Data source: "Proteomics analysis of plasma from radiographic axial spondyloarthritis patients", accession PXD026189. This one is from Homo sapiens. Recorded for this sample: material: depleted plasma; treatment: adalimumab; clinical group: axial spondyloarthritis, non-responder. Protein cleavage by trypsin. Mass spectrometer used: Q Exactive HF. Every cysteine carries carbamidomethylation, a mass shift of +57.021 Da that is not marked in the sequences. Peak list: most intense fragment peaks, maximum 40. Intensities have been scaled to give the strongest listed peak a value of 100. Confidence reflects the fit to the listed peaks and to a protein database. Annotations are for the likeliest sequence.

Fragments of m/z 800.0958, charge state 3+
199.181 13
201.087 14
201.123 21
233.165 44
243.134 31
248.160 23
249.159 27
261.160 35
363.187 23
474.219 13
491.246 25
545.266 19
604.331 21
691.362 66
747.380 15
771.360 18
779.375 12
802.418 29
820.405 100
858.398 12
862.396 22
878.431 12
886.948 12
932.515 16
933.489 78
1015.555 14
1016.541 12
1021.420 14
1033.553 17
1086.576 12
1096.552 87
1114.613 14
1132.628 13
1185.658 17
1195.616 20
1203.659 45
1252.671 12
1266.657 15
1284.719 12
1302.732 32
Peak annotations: 248.160: y2 +TK | 363.187: y3 +D | 491.246: y4 +Q | 604.331: y5 +L | 691.362: y6 +S | 820.405: y7 +E | 933.489: y8 +L | 1096.552: y9 +Y | 1195.616: y10 +V | 1266.657: y11 +A | 261.160: b2 +LF | 932.515: b8 | 1033.553: b9 +T | 1132.628: b10 +V | 1203.659: b11 +A | 1302.732: b12 +V | 474.219: y4-17 | 1015.555: b9-18 | 1114.613: b10-18 | 1185.658: b11-18 | 1284.719: b12-18 | 233.165: a2 | 201.123: TV internal | 243.134: LE internal
Peptide candidates:
- LFLEETKATVAVYLESLQDTK (high, 99%)
Chemical formula: C109H176N24O36; Theoretical neutral mass: 2397.2679 Da; Mass error: -1.0 ppm; Cleavages seen: 13 of 20; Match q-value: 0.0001; Species: Homo sapiens; Observed mass: 2397.266 Da; Order not fixed by the main ion series: L1-F2, L3-A8, T20-K21